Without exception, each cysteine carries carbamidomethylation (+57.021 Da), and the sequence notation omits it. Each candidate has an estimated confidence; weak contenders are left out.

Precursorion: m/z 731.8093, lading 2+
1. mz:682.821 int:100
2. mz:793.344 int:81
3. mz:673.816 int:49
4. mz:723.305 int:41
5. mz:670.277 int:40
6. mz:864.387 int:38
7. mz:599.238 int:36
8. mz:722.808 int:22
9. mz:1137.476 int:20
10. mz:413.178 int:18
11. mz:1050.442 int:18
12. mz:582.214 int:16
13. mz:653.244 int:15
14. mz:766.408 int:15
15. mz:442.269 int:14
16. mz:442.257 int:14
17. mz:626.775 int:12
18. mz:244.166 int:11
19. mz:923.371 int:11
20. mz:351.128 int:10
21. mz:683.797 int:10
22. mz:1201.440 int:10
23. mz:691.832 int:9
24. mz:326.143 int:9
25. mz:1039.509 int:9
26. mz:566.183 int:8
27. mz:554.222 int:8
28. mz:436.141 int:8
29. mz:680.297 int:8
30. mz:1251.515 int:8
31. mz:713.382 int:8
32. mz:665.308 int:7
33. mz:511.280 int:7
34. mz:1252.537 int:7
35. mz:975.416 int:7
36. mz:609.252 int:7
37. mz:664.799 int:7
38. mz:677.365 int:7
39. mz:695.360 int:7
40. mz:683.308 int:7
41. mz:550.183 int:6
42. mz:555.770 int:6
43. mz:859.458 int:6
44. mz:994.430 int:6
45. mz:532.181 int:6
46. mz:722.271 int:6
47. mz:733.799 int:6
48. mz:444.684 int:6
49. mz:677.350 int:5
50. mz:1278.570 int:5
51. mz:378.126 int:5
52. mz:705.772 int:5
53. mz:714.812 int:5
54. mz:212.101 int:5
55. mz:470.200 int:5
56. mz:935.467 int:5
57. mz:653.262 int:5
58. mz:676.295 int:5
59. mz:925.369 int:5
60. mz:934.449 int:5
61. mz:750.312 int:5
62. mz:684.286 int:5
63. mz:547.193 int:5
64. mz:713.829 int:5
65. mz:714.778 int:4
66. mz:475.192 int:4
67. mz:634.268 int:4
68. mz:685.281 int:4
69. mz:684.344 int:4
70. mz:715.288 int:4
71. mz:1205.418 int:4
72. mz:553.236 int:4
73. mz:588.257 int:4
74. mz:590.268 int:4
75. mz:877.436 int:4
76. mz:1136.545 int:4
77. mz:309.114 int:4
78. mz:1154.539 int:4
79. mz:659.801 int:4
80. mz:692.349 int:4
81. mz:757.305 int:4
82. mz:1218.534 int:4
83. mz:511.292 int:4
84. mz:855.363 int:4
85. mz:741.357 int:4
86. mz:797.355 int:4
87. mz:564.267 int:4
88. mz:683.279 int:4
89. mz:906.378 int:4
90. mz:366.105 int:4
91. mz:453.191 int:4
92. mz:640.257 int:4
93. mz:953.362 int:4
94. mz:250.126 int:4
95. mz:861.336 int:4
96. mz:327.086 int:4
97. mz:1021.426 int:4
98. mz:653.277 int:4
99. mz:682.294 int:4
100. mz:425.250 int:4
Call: PNNSGEAPSS[+79.9663]PTPK
Reliability: 90%
Competing matches: PNNSGEAPS[+79.9663]SPTPK (5%)
Mass error: -6.6 ppm
Explained intensity: 58%
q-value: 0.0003
Measured neutral mass: 1461.604 Da
Order not shown by the fragments: P8-S9, P11-T12, P13-K14
Marked peaks (best match): 682.821 precursor-H3PO4++, 793.344 y7+, 723.305 precursor-NH3++, 670.277 b7+, 864.387 y8+, 599.238 b6+, 722.808 precursor-H2O++, 1137.476 y11+, 413.178 b4+, 1050.442 y10+, 582.214 b6-NH3+, 653.244 b7-NH3+, 766.408 y8-H3PO4+, 442.269 y4+, 244.166 y2+, 923.371 b10-H3PO4+, 1201.440 b12-H2O+, 326.143 b3+, 1039.509 y11-H3PO4+, 1251.515 y12+, 975.416 y9-H2O+, 609.252 y5+, 695.360 y7-H3PO4+, 212.101 b2+, 470.200 b5+, 750.312 b8-NH3+, 309.114 b3-NH3+, 1218.534 b13-H3PO4+, 511.292 y5-H3PO4+, 683.279 y13++, 366.105 internal S[+79.9663]PT

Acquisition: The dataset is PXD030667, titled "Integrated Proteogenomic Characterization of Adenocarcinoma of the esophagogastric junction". The analysed material came from Homo sapiens. Digestion enzyme: trypsin. The peptides were measured on autoflex.